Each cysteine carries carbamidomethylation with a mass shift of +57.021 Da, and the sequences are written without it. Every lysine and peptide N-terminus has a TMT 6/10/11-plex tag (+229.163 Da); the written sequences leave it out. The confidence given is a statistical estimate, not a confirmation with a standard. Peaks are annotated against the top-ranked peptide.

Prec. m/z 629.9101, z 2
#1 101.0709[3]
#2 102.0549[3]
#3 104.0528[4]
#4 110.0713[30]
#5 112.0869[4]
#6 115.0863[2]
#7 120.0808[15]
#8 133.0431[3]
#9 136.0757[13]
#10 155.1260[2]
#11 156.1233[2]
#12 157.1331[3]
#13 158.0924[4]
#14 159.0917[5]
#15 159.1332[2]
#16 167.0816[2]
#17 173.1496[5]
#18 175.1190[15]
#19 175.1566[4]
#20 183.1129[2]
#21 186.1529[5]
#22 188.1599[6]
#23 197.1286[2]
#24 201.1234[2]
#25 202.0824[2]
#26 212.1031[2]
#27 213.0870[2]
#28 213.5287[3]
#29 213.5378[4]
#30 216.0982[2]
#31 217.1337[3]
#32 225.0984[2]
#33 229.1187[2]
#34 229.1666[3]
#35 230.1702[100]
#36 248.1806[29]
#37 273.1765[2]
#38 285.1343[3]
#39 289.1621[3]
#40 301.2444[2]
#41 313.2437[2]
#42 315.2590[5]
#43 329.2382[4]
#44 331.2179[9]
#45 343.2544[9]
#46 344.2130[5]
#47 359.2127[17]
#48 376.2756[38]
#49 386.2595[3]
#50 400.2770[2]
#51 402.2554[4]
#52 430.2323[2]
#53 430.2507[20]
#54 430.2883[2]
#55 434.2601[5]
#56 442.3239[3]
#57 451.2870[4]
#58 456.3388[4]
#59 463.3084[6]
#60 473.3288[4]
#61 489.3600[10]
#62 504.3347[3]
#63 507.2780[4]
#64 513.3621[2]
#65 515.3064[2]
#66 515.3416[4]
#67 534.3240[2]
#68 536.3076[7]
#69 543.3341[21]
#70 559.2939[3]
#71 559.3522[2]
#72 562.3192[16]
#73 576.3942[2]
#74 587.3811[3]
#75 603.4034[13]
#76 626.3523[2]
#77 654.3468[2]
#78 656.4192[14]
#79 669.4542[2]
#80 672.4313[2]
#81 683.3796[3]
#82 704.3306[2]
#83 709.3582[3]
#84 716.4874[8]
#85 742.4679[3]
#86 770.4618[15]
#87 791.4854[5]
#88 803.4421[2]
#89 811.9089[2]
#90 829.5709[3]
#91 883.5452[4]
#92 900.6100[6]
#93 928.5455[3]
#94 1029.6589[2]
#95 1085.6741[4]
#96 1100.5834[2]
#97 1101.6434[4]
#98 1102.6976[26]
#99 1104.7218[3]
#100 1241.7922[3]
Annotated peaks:
immonium E: 102.0549
intact tag: 230.1702
a1: 331.2179
b1: 359.2127
y1: 376.2756
a2: 402.2554
b2: 430.2507
y2: 489.3600
a3: 515.3416
b3: 543.3341
y4: 716.4874
a5: 742.4679
b5: 770.4618
y5: 829.5709
b6: 883.5452
y6: 900.6100
Top candidate: EALNIIK - 40%; alternatively EAINLLK - 10%; alternatively EALNLLK - 10%; alternatively EALNILK - 10%
I/L variants: identical fragment masses.
Neutral mass: 1257.806 Da

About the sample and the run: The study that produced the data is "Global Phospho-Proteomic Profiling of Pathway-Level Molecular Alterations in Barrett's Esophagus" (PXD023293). The sample under study is from Homo sapiens. Recorded for this sample: material: esophageal biopsy; multiplexed: Barrett's esophagus, paired adjacent normal and non-Barrett's control biopsies. Digestion protease: trypsin. Tandem mass spectra were obtained on Q Exactive HF-X. The software merged each recognised isotope cluster into one peak at charge 1.